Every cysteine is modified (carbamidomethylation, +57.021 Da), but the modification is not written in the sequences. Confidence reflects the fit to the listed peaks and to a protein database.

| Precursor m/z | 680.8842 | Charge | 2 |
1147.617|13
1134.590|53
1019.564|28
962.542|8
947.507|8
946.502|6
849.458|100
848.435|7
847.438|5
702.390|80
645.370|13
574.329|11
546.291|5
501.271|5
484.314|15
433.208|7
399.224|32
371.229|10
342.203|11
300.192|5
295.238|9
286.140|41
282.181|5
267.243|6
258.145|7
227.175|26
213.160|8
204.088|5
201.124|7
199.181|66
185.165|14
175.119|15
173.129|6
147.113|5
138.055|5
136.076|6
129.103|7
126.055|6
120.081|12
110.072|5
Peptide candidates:
- LLDGLFGATNAIR (almost certain)
Modified residues: none | Chemical formula: C61H101N17O18 | Mass error: +2.1 ppm | Precursor neutral mass: 1359.754 Da | Residues whose order the peaks leave open: T9-I12
Assignments:
F immonium 120.081
y1 175.119
a2 199.181
b2 227.175
internal-LDG 286.140
b3 342.203
a4 371.229
b4 399.224
internal-DGLF 433.208
y5 574.329
y6 645.370
y7 702.390
y8 849.458
y9 962.542
y10 1019.564
y11 1134.590

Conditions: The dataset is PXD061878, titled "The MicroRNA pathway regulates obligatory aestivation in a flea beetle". Sample organism: Psylliodes chrysocephalus. The sample: material: whole body, adult females (pool of 4). For digestion, trypsin was used. Recorded with HCD fragmentation (instrument: Q Exactive).